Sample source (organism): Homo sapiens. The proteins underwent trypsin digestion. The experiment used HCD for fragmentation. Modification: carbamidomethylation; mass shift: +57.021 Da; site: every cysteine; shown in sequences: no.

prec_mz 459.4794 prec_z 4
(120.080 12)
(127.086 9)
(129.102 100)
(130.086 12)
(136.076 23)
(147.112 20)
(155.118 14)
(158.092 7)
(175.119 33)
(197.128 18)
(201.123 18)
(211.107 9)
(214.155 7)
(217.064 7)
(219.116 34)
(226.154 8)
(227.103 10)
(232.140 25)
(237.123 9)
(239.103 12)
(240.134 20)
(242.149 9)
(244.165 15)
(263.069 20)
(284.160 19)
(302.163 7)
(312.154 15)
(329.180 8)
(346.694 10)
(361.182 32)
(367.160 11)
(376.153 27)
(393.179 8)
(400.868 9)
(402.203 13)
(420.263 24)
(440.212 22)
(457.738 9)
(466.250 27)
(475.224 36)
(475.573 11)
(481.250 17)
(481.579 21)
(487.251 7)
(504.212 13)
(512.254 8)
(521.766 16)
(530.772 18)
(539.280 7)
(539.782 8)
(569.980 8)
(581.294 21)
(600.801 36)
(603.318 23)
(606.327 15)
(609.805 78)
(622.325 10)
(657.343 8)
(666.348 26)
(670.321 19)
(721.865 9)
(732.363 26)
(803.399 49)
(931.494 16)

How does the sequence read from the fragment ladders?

With a charge of 4+, the precursor at m/z 459.4794 amounts to 1833.888 Da as a neutral molecule.

y ladder, read from the C-terminal end, beginning with water plus a proton (19.018):
y1 175.119: +156.101 = R
y2 232.140: +57.021 = G
y3 361.182: +129.042 = E
y4 475.224: +114.042 = N
y5 603.318: +128.094 = K
y6 732.363: +129.045 = E
y7 803.399: +71.036 = A
y8 931.494: +128.095 = K
Remaining mass between the last y ion and MH+: 903.40 = an unresolved gap

Reading the b ions from the N-terminus, with a proton (1.007) as the start:
b2 263.069: +262.062 = perhaps D + M(+15.99), or M + M (order unknown)
b3 376.153: +113.084 = L/I
b4 504.212: +128.059 = Q

b 504.212 plus y 931.494 differs from the neutral mass plus two protons by 400.20 = an unresolved gap

Together the steps give [gap 262.062]LQ[gap 400.20]KAEKNEGR, with each open stretch written as its mass. I and L are not distinguished.

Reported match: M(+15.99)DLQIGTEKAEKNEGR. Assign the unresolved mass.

The gap of 262.062 is M(+15.99)D, calculated 262.062.
The gap of 400.20 is IGTE, calculated 400.196.
The peptide's calculated mass is 1833.889 Da.

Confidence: firm
Fragment ions: {"y1-NH3": 158.092, "y1": 175.119, "internal LQ-CO": 214.155, "y2": 232.140, "internal LQ": 242.149, "b2": 263.069, "y5++": 302.163, "b3-CH4SO": 312.154, "internal EKA": 329.180, "y3": 361.182, "b3": 376.153, "y7++": 402.203, "b4-CH4SO": 440.212, "y8-NH3++": 457.738, "y8++": 466.250, "y4": 475.224, "y13+++": 487.251, "b4": 504.212, "y9-H2O++": 521.766, "y9++": 530.772, "y10++": 581.294, "y11-H2O++": 600.801, "y5": 603.318, "y11++": 609.805, "y12-H2O++": 657.343, "y12++": 666.348, "y13-NH3++": 721.865, "y6": 732.363, "y7": 803.399, "y8": 931.494}